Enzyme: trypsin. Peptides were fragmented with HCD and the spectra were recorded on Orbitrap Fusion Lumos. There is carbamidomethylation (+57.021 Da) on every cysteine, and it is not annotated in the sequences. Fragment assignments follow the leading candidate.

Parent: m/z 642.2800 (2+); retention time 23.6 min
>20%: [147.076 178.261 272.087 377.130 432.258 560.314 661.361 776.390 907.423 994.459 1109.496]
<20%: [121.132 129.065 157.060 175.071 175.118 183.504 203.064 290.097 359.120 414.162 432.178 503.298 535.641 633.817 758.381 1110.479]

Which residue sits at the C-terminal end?
Arginine, i.e. R.

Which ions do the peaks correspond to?
y1 +R at 175.12, y4 +GSI at 432.26, y5 +A at 503.30, y6 +G at 560.31, y7 +T at 661.36, y8 +D at 776.39, y9 +M at 907.42, y10 +S at 994.46, y11 +D at 1109.50, b2 +SS at 175.07, b3 +D at 290.10, b4 +S at 377.13, y8-18 at 758.38, b2-18 at 157.06, b3-18 at 272.09, b4-18 at 359.12, a2 at 147.08, int. GA at 129.07, int. SD at 203.06

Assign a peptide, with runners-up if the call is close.
SSDSMDTGAGSIR [very high]

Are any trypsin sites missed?
Missed sites: 0.

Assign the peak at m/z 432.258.
m/z 432.258: y4, the last 4 residues (GSIR), charge 1+.

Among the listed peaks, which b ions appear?
b2, b3 and b4.

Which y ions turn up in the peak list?
y1, y4, y5, y6, y7, y8, y9, y10 and y11.